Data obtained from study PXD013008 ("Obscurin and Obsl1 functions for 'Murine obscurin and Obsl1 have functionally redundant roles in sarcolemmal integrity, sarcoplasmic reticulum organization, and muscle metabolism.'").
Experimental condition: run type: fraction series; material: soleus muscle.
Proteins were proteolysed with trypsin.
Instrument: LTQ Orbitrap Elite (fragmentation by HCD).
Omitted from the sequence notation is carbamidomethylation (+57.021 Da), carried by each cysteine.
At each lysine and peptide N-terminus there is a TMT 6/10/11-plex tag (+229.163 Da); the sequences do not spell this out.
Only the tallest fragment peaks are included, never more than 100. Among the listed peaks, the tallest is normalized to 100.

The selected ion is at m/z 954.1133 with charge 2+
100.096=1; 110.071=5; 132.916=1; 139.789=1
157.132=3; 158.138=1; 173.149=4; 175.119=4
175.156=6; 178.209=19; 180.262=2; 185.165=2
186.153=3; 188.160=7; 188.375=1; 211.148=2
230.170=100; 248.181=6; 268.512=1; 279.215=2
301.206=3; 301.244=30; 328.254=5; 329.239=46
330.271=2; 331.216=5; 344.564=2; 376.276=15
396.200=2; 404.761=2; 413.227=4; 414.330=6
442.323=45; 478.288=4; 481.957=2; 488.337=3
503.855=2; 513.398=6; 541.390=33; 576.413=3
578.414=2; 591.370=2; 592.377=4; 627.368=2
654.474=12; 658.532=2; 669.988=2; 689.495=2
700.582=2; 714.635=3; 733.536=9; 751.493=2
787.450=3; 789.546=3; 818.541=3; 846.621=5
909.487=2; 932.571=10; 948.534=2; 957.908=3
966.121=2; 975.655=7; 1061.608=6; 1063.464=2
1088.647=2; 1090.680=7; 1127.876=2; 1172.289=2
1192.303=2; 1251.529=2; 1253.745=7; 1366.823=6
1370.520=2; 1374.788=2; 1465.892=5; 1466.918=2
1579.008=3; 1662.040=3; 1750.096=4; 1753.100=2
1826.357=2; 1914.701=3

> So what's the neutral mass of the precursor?
(m/z − 1.00728) × 2 = 1906.212 Da.

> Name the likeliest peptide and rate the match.
- VLVLYDEIKK - 99%

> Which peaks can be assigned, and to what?
230.170 [tag ion], 301.244 [a1], 329.239 [b1], 376.276 [y1], 414.330 [a2], 442.323 [b2], 513.398 [a3], 541.390 [b3], 627.368 [y6++], 654.474 [b4], 733.536 [y2], 846.621 [y3], 932.571 [b6], 975.655 [y4], 1061.608 [b7], 1090.680 [y5], 1253.745 [y6], 1366.823 [y7], 1465.892 [y8], 1579.008 [y9]

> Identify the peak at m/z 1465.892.
The ion y8 gives the peak at m/z 1465.892; it corresponds to the last 8 residues (VLYDEIKK), charge 1+.

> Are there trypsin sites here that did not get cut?
1 (after K9).